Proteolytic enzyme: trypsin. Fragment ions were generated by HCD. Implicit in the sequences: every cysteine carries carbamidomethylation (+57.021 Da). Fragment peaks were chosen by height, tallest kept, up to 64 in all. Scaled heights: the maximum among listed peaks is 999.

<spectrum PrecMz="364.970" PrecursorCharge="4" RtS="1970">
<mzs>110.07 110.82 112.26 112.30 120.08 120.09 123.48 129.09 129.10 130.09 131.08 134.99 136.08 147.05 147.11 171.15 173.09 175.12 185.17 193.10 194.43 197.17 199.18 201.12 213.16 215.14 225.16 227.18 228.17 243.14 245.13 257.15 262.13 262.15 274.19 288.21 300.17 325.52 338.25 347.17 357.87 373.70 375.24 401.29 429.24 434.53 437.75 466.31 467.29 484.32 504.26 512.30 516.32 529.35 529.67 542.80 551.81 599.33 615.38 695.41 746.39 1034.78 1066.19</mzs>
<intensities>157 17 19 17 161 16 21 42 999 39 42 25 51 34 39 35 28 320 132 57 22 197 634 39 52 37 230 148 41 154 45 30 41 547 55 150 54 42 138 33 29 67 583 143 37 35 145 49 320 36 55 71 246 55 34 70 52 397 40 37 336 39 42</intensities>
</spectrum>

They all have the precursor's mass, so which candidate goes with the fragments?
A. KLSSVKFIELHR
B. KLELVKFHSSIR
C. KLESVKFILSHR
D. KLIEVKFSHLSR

Answer: D

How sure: 90%
Peak assignments: imm H 110.07 | imm F 120.08 | y1 175.12 | internal LI-CO 199.18 | internal LS 201.12 | internal IE-CO 215.14 | b2-NH3 225.16 | internal LI 227.18 | internal VK 228.17 | internal IE 243.14 | y2-NH3 245.13 | y2 262.15 | y5++ 300.17 | b3-NH3 338.25 | y6++ 373.70 | y3 375.24 | y7-NH3++ 429.24 | y7++ 437.75 | b4-H2O 466.31 | b4-NH3 467.29 | b4 484.32 | y4 512.30 | y9-H2O++ 542.80 | y9++ 551.81 | y5 599.33 | y6 746.39